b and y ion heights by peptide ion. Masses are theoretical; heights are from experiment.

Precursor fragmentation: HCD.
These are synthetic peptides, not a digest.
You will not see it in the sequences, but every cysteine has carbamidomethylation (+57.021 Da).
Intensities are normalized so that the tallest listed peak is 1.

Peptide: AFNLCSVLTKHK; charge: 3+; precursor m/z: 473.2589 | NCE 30
600.332;1.00 = y10++
972.530;0.46 = y8+
486.768;0.44 = y8++
812.499;0.43 = y7+
543.310;0.41 = y9++
219.113;0.36 = b2+
626.398;0.31 = y5+
284.172;0.30 = y2+
147.113;0.26 = y1+
513.314;0.22 = y4+
673.866;0.16 = y11++
725.467;0.14 = y6+
333.156;0.11 = b3+
412.267;0.11 = y3+

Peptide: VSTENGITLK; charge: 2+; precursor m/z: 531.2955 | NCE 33
962.515;1.00 = y9+
875.483;0.74 = y8+
645.393;0.60 = y6+
774.436;0.52 = y7+
147.113;0.46 = y1+
361.245;0.46 = y3+
187.108;0.36 = b2+
531.350;0.31 = y5+
260.197;0.18 = y2+
438.245;0.09 = y8++
474.329;0.06 = y4+

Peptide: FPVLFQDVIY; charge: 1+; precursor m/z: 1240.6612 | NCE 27
457.281;1.00 = b4+
847.435;0.91 = b7+
946.503;0.67 = b8+
344.197;0.53 = b3+
604.349;0.45 = b5+
732.408;0.38 = b6+
1059.587;0.31 = b9+
245.128;0.21 = b2+
784.388;0.03 = y6+
897.472;0.02 = y7+
1093.593;0.02 = y9+

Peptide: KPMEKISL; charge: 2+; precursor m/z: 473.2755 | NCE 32
486.238;1.00 = b4+
219.134;0.91 = y2+
409.228;0.71 = y7++
817.449;0.62 = y7+
132.102;0.34 = y1+
614.333;0.30 = b5+
720.396;0.25 = y6+
460.313;0.23 = y4+
727.417;0.22 = b6+
589.356;0.20 = y5+
226.155;0.15 = b2+
407.728;0.13 = b7++
357.195;0.09 = b3+
814.449;0.07 = b7+
364.212;0.05 = b6++
332.218;0.03 = y3+

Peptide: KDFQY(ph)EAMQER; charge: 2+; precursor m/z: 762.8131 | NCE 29
1396.524;1.00 = y10+
1281.497;0.99 = y9+
1006.370;0.82 = y7+
634.298;0.44 = y5+
244.129;0.40 = b2+
175.119;0.38 = y1+
641.252;0.36 = y9++
432.220;0.31 = y3+
563.261;0.31 = y4+
391.198;0.26 = b3+
1134.429;0.22 = y8+
304.162;0.21 = y2+
962.366;0.21 = b7+
1093.406;0.18 = b8+
891.328;0.09 = b6+
1350.507;0.09 = b10+
519.256;0.07 = b4+
1221.465;0.07 = b9+

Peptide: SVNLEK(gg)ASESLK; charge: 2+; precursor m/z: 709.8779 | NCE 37
634.341;1.00 = y6+
301.151;0.79 = b3+
1005.521;0.78 = y8+
876.479;0.64 = y7+
187.108;0.58 = b2+
563.304;0.55 = y5+
147.113;0.47 = y1+
1118.605;0.42 = y9+
1232.648;0.38 = y10+
347.229;0.27 = y3+
260.197;0.20 = y2+
476.271;0.14 = y4+
559.806;0.11 = y9++
503.264;0.08 = y8++
414.235;0.07 = b4+

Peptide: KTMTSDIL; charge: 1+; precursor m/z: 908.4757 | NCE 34
664.297;1.00 = b6+
777.381;0.44 = b7+
361.190;0.17 = b3+
549.270;0.15 = b5+
462.238;0.14 = b4+
230.150;0.13 = b2+
245.186;0.05 = y2+
679.333;0.02 = y6+

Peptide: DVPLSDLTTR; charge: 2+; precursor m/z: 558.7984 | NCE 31
451.751;1.00 = y8++
692.357;0.65 = y6+
902.494;0.37 = y8+
805.441;0.23 = y7+
490.298;0.09 = y4+
605.325;0.07 = y5+
215.103;0.06 = b2+
377.214;0.03 = y3+
175.119;0.02 = y1+
312.155;0.02 = b3+

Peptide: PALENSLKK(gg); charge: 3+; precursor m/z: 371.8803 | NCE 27
169.097;1.00 = b2+
411.224;0.55 = b4+
282.181;0.40 = b3+
525.267;0.25 = b5+
589.367;0.21 = y4+
612.299;0.20 = b6+
703.410;0.19 = y5+
389.251;0.14 = y2+
261.156;0.12 = y1+
502.335;0.08 = y3+
725.383;0.08 = b7+
853.478;0.06 = b8+
427.243;0.04 = b8++
295.187;0.02 = y4++

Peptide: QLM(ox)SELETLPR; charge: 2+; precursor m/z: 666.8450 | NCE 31
944.505;1.00 = y8+
728.430;0.82 = y6+
272.172;0.57 = y2+
615.346;0.56 = y5+
1091.540;0.49 = y9+
486.303;0.46 = y4+
857.473;0.27 = y7+
385.256;0.20 = y3+
175.119;0.17 = y1+
242.150;0.16 = b2+
389.185;0.06 = b3+
1204.624;0.06 = y10+
546.274;0.03 = y9++
847.387;0.03 = b7+

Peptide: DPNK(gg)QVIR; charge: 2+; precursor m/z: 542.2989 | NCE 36
515.330;1.00 = y4+
484.785;0.93 = y7++
757.468;0.93 = y5+
871.511;0.85 = y6+
175.119;0.63 = y1+
387.271;0.49 = y3+
288.203;0.40 = y2+
213.087;0.10 = b2+
379.238;0.09 = y5++
968.564;0.08 = y7+
327.130;0.07 = b3+
569.268;0.06 = b4+
436.259;0.05 = y6++
796.395;0.03 = b6+

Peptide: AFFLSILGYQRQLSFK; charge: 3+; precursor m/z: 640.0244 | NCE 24
850.480;1.00 = y14++
720.404;0.78 = y12++
776.946;0.53 = y13++
219.113;0.31 = b2+
366.181;0.23 = b3+
563.804;0.15 = y9++
620.346;0.14 = y10++
676.888;0.14 = y11++
479.265;0.03 = b4+
535.293;0.02 = y8++
924.014;0.02 = y15++
566.297;0.01 = b5+

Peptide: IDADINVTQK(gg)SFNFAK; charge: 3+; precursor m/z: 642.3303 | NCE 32
1184.606;1.00 = y9+
229.118;0.94 = b2+
713.362;0.80 = y6+
955.500;0.53 = y7+
415.182;0.41 = b4+
183.113;0.34 = y3++
626.330;0.31 = y5+
1083.558;0.31 = y8+
1397.717;0.30 = y11+
1283.674;0.28 = y10+
479.261;0.26 = y4+
147.113;0.23 = y1+
218.150;0.23 = y2+
365.218;0.21 = y3+
592.807;0.21 = y9++
642.309;0.19 = b6+
300.155;0.17 = b3+
699.362;0.14 = y11++
906.450;0.08 = y15++
755.904;0.07 = y12++
478.253;0.06 = y7++
528.266;0.05 = b5+
741.378;0.04 = b7+
848.936;0.04 = y14++
240.134;0.02 = y4++

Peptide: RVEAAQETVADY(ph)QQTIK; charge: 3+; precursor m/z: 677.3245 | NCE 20
1046.455;1.00 = y8+
523.731;0.71 = y8++
975.418;0.51 = y7+
984.511;0.35 = b9+
443.225;0.34 = b8++
885.442;0.24 = b8+
492.759;0.23 = b9++
528.278;0.20 = b10++
573.266;0.17 = y9++
1145.524;0.14 = y9+
655.352;0.13 = b6+
784.395;0.12 = b7+
860.391;0.12 = y6+
392.701;0.10 = b7++
488.213;0.10 = y7++
147.113;0.09 = y1+
623.789;0.08 = y10++
617.362;0.07 = y5+
527.294;0.06 = b5+
1055.548;0.06 = b10+
489.303;0.05 = y4+
942.430;0.05 = b16++
1246.572;0.05 = y10+
260.197;0.04 = y2+
361.245;0.04 = y3+
585.791;0.04 = b11++
835.365;0.04 = b14++
885.888;0.04 = b15++
456.257;0.02 = b4+
707.306;0.02 = b12++
752.340;0.01 = y12++